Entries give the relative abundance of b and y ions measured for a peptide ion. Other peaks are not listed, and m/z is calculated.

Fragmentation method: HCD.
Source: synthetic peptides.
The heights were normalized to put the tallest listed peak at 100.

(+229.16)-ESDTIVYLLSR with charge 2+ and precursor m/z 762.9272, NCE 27
MZ = 1350.735; RelativeIntensity = 3.0; ann = b10
MZ = 1263.703; RelativeIntensity = 5.0; ann = b9
MZ = 1166.642; RelativeIntensity = 13.0; ann = y10
MZ = 1150.619; RelativeIntensity = 10.0; ann = b8
MZ = 1079.609; RelativeIntensity = 4.0; ann = y9
MZ = 1037.535; RelativeIntensity = 14.0; ann = b7
MZ = 964.583; RelativeIntensity = 46.0; ann = y8
MZ = 874.472; RelativeIntensity = 26.0; ann = b6
MZ = 863.535; RelativeIntensity = 4.0; ann = y7
MZ = 775.404; RelativeIntensity = 15.0; ann = b5
MZ = 750.451; RelativeIntensity = 6.0; ann = y6
MZ = 662.319; RelativeIntensity = 9.0; ann = b4
MZ = 651.382; RelativeIntensity = 10.0; ann = y5
MZ = 561.272; RelativeIntensity = 100.0; ann = b3
MZ = 488.319; RelativeIntensity = 8.0; ann = y4
MZ = 446.245; RelativeIntensity = 12.0; ann = b2
MZ = 375.235; RelativeIntensity = 7.0; ann = y3
MZ = 359.213; RelativeIntensity = 50.0; ann = b1
MZ = 262.151; RelativeIntensity = 8.0; ann = y2
MZ = 175.119; RelativeIntensity = 45.0; ann = y1

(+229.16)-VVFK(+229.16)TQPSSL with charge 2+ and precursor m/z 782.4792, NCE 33
MZ = 1235.720; RelativeIntensity = 15.0; ann = y9
MZ = 1161.740; RelativeIntensity = 13.0; ann = b6
MZ = 1136.651; RelativeIntensity = 8.0; ann = y8
MZ = 1033.681; RelativeIntensity = 4.0; ann = b5
MZ = 989.583; RelativeIntensity = 8.0; ann = y7
MZ = 932.633; RelativeIntensity = 5.0; ann = b4
MZ = 716.932; RelativeIntensity = 23.0; ann = b9^2
MZ = 673.416; RelativeIntensity = 30.0; ann = b8^2
MZ = 629.900; RelativeIntensity = 3.0; ann = b7^2
MZ = 581.373; RelativeIntensity = 100.0; ann = b6^2
MZ = 575.375; RelativeIntensity = 7.0; ann = b3
MZ = 531.277; RelativeIntensity = 3.0; ann = y5
MZ = 517.344; RelativeIntensity = 14.0; ann = b5^2
MZ = 428.307; RelativeIntensity = 18.0; ann = b2
MZ = 403.219; RelativeIntensity = 24.0; ann = y4
MZ = 329.239; RelativeIntensity = 39.0; ann = b1
MZ = 306.166; RelativeIntensity = 3.0; ann = y3
MZ = 219.134; RelativeIntensity = 3.0; ann = y2

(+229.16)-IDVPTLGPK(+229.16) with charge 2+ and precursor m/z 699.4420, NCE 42
MZ = 1055.630; RelativeIntensity = 2.0; ann = y8
MZ = 940.603; RelativeIntensity = 4.0; ann = y7
MZ = 925.556; RelativeIntensity = 3.0; ann = b7
MZ = 868.534; RelativeIntensity = 3.0; ann = b6
MZ = 841.534; RelativeIntensity = 24.0; ann = y6
MZ = 755.450; RelativeIntensity = 7.0; ann = b5
MZ = 744.482; RelativeIntensity = 5.0; ann = y5
MZ = 654.402; RelativeIntensity = 3.0; ann = b4
MZ = 643.434; RelativeIntensity = 10.0; ann = y4
MZ = 557.350; RelativeIntensity = 20.0; ann = b3
MZ = 530.350; RelativeIntensity = 31.0; ann = y3
MZ = 473.328; RelativeIntensity = 24.0; ann = y2
MZ = 458.281; RelativeIntensity = 100.0; ann = b2
MZ = 376.276; RelativeIntensity = 9.0; ann = y1
MZ = 343.254; RelativeIntensity = 12.0; ann = b1